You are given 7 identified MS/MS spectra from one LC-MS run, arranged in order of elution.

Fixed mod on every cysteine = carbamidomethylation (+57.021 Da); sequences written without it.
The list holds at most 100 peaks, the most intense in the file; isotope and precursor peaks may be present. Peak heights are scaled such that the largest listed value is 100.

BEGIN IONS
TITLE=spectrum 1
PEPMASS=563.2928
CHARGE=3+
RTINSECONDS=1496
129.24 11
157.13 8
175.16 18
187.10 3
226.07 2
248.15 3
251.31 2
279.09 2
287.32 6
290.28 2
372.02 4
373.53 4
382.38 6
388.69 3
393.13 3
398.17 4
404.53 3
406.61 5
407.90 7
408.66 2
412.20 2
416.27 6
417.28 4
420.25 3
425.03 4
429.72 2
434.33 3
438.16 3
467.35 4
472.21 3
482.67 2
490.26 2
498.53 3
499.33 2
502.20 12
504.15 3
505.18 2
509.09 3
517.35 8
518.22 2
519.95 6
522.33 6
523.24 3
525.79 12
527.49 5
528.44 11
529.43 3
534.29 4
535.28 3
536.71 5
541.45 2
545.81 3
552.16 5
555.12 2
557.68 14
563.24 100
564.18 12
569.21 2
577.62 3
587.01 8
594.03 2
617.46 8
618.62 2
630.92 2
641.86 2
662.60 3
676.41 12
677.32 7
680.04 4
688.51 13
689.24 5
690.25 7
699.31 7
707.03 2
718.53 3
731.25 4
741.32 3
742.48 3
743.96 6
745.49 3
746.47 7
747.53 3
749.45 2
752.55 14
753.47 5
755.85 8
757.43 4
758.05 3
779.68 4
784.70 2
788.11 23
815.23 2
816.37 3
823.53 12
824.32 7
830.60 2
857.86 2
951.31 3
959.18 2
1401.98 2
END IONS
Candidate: LAKDRDDEQTILDR
Confidence: almost certain, 99%
Interpreted peaks:
175.16,y_1
290.28,y_2
617.46,y_5
745.49,y_6
438.16,y_7^2
630.92,y_10^2
688.51,y_11^2
752.55,y_12^2
502.20,y_12^3
788.11,y_13^2
525.79,y_13^3
699.31,b_6
407.90,b_7^2
472.21,b_8^2
587.01,b_10^2
757.43,b_13^2
557.68,prec-H2O^3
618.62,y_5 M+1

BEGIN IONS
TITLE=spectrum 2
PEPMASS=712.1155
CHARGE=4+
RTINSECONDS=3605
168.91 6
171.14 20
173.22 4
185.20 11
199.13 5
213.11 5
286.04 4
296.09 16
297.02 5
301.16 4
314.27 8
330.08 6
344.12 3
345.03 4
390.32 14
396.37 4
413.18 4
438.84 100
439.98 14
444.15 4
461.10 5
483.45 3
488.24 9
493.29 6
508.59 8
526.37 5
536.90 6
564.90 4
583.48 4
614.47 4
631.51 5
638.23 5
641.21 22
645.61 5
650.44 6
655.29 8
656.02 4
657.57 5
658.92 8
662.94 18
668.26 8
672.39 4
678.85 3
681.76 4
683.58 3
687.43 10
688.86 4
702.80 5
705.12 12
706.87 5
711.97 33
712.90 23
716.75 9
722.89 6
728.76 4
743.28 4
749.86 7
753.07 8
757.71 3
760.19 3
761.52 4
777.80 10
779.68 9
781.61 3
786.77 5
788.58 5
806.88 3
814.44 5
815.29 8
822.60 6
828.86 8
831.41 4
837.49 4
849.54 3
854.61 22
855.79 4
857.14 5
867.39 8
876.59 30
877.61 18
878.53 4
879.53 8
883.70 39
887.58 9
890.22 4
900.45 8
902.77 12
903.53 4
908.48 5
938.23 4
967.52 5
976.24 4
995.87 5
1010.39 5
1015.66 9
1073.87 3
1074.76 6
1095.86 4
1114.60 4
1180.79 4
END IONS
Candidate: LSLVDDGGVGPAHPWQGSPVPPEHQIR
Confidence: almost certain, 99%
Interpreted peaks:
390.32,y_6^2
876.59,y_7
438.84,y_7^2
488.24,y_8^2
814.44,y_14^2
314.27,b_3
413.18,b_4
1010.39,b_11
815.29,b_16^2
887.58,b_18^2
296.09,b_3-H2O
173.22,a_2
877.61,y_7 M+1

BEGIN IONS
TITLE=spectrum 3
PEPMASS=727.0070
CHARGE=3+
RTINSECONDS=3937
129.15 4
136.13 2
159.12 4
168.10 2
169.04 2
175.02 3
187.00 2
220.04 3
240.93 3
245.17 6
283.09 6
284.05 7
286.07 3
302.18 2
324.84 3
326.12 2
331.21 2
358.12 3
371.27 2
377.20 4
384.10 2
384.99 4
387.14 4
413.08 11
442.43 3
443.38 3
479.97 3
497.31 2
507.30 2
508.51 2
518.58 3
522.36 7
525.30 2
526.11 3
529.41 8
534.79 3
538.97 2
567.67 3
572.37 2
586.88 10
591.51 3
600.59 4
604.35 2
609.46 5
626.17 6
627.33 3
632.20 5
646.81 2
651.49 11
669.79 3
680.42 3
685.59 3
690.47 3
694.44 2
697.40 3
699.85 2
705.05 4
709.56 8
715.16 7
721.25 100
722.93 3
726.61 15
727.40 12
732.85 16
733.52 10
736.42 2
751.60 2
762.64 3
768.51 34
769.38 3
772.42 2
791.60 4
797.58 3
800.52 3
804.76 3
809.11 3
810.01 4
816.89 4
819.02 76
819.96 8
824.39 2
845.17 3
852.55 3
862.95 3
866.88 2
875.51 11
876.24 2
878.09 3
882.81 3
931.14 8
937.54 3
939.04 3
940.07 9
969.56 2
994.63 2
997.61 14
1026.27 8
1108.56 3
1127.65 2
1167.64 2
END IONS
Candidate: QGDELTAYEEGWRDSPIGR
Confidence: almost certain, 99%
Interpreted peaks:
175.02,y_1
529.41,y_5
800.52,y_7
586.88,y_10^2
651.49,y_11^2
732.85,y_12^2
819.02,y_14^2
875.51,y_15^2
940.07,y_16^2
997.61,y_17^2
413.08,b_4-NH3
768.51,y_13^2 or b_13^2
721.25,prec-H2O^3
136.13,imm. Y
159.12,imm. W

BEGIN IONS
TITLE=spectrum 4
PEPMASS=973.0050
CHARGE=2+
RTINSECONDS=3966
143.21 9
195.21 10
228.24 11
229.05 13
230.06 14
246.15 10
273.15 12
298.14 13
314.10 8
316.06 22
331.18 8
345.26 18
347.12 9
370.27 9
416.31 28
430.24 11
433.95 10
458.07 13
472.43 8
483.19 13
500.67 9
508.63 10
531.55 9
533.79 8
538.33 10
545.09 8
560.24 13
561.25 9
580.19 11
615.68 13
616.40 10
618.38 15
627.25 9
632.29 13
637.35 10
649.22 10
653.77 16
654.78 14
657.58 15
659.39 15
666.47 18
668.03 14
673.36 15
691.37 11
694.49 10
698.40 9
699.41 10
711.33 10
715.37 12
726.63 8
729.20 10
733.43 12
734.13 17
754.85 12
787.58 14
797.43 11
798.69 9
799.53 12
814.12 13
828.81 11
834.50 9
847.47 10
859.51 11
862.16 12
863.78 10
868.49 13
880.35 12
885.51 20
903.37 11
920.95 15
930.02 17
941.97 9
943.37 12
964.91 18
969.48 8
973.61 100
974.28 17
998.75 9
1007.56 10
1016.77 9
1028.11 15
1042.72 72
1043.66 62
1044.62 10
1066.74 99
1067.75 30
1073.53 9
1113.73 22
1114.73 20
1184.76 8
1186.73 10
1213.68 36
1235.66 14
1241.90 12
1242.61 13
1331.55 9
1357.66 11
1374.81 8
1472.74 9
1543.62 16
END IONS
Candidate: GLGFVDDGAAPGTQVATVAAK
Confidence: highly likely, 90%
Interpreted peaks:
560.24,y_6
659.39,y_7
787.58,y_8
1042.72,y_11
1113.73,y_12
1184.76,y_13
1241.90,y_14
859.51,y_18^2
228.24,b_3
903.37,b_10
370.27,y_4-H2O
885.51,b_10-H2O
143.21,a_2
733.43,a_8
1114.73,y_12 M+1

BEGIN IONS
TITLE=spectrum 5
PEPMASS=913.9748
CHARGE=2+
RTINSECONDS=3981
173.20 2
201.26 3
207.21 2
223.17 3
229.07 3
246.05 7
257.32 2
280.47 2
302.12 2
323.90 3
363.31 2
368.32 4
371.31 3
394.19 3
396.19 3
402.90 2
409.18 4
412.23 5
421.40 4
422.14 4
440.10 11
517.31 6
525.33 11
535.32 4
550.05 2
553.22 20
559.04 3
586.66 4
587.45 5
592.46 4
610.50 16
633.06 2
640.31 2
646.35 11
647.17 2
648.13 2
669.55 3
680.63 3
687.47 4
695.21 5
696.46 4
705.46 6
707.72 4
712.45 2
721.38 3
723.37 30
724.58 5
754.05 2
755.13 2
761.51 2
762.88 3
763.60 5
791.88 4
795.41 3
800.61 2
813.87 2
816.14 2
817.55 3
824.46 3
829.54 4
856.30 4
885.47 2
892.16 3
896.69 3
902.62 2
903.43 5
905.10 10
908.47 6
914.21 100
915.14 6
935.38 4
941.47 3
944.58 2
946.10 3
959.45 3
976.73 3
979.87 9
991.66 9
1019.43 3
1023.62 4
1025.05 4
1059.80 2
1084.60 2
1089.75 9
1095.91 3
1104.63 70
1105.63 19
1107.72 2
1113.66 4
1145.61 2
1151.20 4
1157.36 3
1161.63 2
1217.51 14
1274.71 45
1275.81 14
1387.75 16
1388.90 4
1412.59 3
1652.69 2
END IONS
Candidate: GGSTHLGLPVFDTVAEAR
Confidence: almost certain, 99%
Interpreted peaks:
246.05,y_2
646.35,y_6
761.51,y_7
908.47,y_8
1104.63,y_10
1217.51,y_11
1274.71,y_12
1387.75,y_13
762.88,y_14^2
885.47,y_17^2
440.10,b_5
553.22,b_6
723.37,b_8
229.07,y_2-NH3
422.14,b_5-H2O
535.32,b_6-H2O
705.46,b_8-H2O
412.23,a_5
525.33,a_6
905.10,prec-H2O^2
647.17,y_6 M+1
1105.63,y_10 M+1
1275.81,y_12 M+1
1388.90,y_13 M+1

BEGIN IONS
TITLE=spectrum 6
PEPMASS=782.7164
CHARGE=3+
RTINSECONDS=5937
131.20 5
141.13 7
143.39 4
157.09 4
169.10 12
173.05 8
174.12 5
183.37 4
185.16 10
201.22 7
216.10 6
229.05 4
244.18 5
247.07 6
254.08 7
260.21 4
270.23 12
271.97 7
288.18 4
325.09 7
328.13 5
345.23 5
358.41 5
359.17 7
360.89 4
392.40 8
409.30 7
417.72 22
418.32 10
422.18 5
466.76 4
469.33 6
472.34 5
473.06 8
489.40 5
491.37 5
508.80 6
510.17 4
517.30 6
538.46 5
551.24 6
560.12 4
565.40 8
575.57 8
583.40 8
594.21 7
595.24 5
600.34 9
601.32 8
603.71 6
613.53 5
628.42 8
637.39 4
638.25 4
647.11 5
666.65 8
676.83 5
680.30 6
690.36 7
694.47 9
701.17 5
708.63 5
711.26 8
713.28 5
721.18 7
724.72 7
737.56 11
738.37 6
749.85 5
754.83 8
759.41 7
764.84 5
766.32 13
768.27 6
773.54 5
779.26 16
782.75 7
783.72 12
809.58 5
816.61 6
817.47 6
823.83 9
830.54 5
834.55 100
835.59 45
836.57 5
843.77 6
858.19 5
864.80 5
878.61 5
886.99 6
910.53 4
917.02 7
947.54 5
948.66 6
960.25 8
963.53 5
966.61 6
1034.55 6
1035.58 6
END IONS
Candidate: LAACFMESMASLSIPATGYGIR
Confidence: almost certain, 99%
Interpreted peaks:
565.40,y_5
666.65,y_6
737.56,y_7
834.55,y_8
185.16,b_2
694.47,b_6
910.53,b_8
600.34,b_11^2
270.23,y_2-H2O
738.37,y_7 M+1
835.59,y_8 M+1

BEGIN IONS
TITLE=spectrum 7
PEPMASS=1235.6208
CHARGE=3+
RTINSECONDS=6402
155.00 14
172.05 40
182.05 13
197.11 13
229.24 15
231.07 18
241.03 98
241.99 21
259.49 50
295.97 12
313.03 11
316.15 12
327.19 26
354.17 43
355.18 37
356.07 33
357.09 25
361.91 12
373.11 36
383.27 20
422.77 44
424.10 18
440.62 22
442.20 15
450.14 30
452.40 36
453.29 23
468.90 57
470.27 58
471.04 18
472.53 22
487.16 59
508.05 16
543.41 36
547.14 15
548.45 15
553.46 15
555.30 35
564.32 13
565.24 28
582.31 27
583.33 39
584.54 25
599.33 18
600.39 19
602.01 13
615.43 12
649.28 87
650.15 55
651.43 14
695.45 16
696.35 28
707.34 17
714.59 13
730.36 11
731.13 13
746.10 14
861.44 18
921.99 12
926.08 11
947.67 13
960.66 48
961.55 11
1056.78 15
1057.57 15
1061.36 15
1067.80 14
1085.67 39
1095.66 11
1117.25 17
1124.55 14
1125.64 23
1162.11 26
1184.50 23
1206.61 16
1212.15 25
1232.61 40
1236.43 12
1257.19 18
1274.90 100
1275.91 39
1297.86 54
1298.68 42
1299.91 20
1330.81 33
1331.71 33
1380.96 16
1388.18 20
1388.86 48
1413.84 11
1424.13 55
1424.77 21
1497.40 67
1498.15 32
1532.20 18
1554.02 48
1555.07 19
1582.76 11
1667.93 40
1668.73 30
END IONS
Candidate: NGSIDILFANIGELQSLYQTDDPDAAVAALREER
Confidence: highly likely, 90%
Interpreted peaks:
422.77,y_7^2
472.53,y_8^2
508.05,y_9^2
1085.67,y_10
543.41,y_10^2
1297.86,y_12
960.66,y_17^2
1124.55,y_20^2
1330.81,y_24^2
1388.18,y_25^2
172.05,b_2
487.16,b_5
600.39,b_6
354.17,b_4-H2O
470.27,b_5-NH3
582.31,b_6-H2O
583.33,b_6-NH3
695.45,b_7-H2O
696.35,b_7-NH3
231.07,a_3
1298.68,y_12 M+1

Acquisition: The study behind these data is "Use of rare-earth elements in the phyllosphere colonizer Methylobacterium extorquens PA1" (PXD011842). Sample from Methylorubrum extorquens PA1. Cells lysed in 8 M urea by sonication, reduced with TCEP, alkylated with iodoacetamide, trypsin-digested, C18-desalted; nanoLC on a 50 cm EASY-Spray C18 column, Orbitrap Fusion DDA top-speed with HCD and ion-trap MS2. Recorded for this sample: strain: PA1; material: bacterial cells. Cleavage enzyme: trypsin. Instrument: Orbitrap Fusion; fragmentation: HCD. MS2 resolution: low (0.5 m/z tolerance).